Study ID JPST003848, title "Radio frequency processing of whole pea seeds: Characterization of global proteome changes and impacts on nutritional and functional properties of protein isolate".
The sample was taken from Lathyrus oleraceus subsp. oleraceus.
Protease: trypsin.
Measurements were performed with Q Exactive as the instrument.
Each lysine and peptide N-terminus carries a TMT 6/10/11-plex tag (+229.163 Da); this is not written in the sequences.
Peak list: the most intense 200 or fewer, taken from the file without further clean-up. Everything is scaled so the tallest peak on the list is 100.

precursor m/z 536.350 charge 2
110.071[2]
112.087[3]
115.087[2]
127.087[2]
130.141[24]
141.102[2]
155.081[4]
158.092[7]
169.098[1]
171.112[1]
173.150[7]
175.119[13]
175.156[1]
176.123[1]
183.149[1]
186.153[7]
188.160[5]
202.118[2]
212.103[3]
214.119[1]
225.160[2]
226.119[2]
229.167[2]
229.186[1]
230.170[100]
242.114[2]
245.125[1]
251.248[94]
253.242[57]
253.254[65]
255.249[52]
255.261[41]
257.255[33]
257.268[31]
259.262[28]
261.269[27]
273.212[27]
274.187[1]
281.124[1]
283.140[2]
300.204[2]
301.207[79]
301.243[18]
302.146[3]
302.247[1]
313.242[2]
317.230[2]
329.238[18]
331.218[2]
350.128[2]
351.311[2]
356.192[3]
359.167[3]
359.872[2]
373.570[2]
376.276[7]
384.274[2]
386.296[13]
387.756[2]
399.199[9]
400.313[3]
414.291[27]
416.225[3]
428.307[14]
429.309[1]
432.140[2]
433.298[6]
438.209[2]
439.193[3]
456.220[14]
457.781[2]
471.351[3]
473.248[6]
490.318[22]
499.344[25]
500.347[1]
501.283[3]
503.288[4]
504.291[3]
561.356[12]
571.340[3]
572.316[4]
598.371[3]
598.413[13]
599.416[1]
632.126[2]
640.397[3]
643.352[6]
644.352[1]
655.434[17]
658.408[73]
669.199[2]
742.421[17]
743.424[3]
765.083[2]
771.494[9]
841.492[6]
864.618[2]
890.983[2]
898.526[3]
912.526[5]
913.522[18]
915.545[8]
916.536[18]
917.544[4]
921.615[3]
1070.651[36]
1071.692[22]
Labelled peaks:
230.170 → whole tag
301.207 → b1
658.408 → y5
414.291 → b2
273.212 → a1
130.141 → tag reporter
1071.692 → parent
490.318 → y3
386.296 → a2
561.356 → y4
771.494 → y6
376.276 → y1
433.298 → y2
283.140 → int. PAGG
226.119 → int. PAG
Match: ALPAGGK
Estimated probability: 99%
Runners-up: n/a
Mods: only the fixed ones
Monoisotopic mass: 1070.6854 Da
Bond coverage: 6 of 6
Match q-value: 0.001
Observed mass: 1070.685 Da
Order not shown by the fragments: none